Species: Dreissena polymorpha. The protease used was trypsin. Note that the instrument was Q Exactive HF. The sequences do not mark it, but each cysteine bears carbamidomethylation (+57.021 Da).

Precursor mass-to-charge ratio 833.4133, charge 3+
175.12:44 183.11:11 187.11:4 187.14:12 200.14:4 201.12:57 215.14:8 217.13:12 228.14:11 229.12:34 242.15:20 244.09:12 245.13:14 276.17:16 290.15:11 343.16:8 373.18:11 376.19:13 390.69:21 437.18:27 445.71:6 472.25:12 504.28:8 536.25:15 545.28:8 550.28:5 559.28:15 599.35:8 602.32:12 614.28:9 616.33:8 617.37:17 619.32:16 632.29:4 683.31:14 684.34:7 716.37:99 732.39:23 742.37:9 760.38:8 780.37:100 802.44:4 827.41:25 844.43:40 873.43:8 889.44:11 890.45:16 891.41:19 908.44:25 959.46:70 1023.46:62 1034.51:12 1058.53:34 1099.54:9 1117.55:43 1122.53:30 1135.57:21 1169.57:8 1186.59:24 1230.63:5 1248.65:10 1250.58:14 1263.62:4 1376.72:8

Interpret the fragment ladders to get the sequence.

The neutral mass of the precursor (m/z 833.4133, 3+) is 2497.218 Da.

y series (read from the C-terminus; start 19.018, water plus a proton):
y1 175.12: +156.10 = R
y2 290.15: +115.03 = D
y3 437.18: +147.03 = M(+15.99)
y4 536.25: +99.07 = V
y5 683.31: +147.06 = F
y6 780.37: +97.06 = P
y7 908.44: +128.07 = Q
y8 1023.46: +115.02 = D
y9 1122.53: +99.07 = V
y10 1250.58: +128.05 = Q
From the last y ion to the intact peptide (MH+): 1247.65 = unidentified residues

b series, N-terminal end first, starting from the mass of a proton (1.007):
b2 229.12: +228.11 = a mass that would fit D + L/I, or E + V, or M + P
b3 376.19: +147.07 = F
b4 504.28: +128.09 = K
b6 732.39: +228.11 = a mass that would fit D + L/I, or E + V, or M + P
b(n) 1034.51: +302.12 = unidentified residues
b(n) 1135.57: +101.06 = T
b(n) 1248.65: +113.08 = L/I
b(n) 1376.72: +128.07 = Q

Combined: [228.11]FK[228.11][302.12]TLQVDQPFVM[+15.9949]DR. These steps give only the mass of each gap. L is written for L/I.

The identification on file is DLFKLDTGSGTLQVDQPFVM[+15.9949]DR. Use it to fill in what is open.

DL accounts for the 228.11 gap (calc. 228.111).
LD accounts for the 228.11 gap (calc. 228.111).
TGSG accounts for the 302.12 gap (calc. 302.123).
The whole peptide comes to 2497.216 Da, against 2497.218 measured.

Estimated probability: 99%
Identified fragments: [(175.12, "y1"), (187.14, "TL-CO internal"), (200.14, "QV-CO internal"), (201.12, "a2"), (215.14, "TL internal"), (217.13, "PF-CO internal"), (228.14, "QV internal"), (229.12, "b2"), (242.15, "LQ internal"), (244.09, "DQ internal"), (245.13, "PF internal"), (276.17, "FK internal"), (290.15, "y2"), (343.16, "QVD internal"), (373.18, "y3-CH4SO"), (376.19, "b3"), (390.69, "y6++"), (437.18, "y3"), (445.71, "y7-H2O++"), (472.25, "y4-CH4SO"), (504.28, "b4"), (536.25, "y4"), (559.28, "b11-H2O++"), (599.35, "b5-H2O"), (619.32, "y5-CH4SO"), (683.31, "y5"), (716.37, "y6-CH4SO"), (732.39, "b6"), (780.37, "y6"), (827.41, "prec-H2O+++"), (844.43, "y7-CH4SO"), (873.43, "b8-NH3"), (908.44, "y7"), (959.46, "y8-CH4SO"), (1023.46, "y8"), (1034.51, "b10"), (1058.53, "y9-CH4SO"), (1117.55, "b11-H2O"), (1122.53, "y9"), (1135.57, "b11"), (1186.59, "y10-CH4SO"), (1230.63, "b12-H2O"), (1248.65, "b12"), (1250.58, "y10"), (1376.72, "b13")]